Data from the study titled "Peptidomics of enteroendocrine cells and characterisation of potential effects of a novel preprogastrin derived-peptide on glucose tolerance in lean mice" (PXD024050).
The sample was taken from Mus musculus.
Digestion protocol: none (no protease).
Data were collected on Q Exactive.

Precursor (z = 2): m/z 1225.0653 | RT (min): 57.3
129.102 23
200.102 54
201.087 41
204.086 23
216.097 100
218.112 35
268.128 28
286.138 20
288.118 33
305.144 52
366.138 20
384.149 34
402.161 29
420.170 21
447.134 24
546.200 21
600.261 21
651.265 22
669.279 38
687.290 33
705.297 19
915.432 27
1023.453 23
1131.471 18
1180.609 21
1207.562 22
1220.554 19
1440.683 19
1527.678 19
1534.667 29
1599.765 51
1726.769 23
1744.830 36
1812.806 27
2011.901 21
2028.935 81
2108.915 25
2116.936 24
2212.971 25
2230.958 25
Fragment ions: 218.112 y2 +QA, 305.144 y3 +S, 1220.554 y11, 1534.667 y14 +NAE, 1744.830 y16 +PI, 2116.936 y20, 420.170 b5, 705.297 b8 +PTS, 915.432 b10 +PI, 1599.765 b16, 1023.453 b20^2, 200.102 y2-18, 201.087 y2-17, 288.118 y3-17, 1726.769 y16-18, 2011.901 y19-18, 402.161 b5-18, 600.261 b7-18, 687.290 b8-18, 268.128 internal SPT-18, 286.138 internal SPT, 447.134 internal SEDD
Shortlist:
#1 SSTGSPTSPINAEKLESEDDVSQA: fairly confident
Elemental formula: C99H161N27O45
Calculated mass: 2448.1140 Da
Precursor error: +0.8 ppm
Neutral mass: 2448.116 Da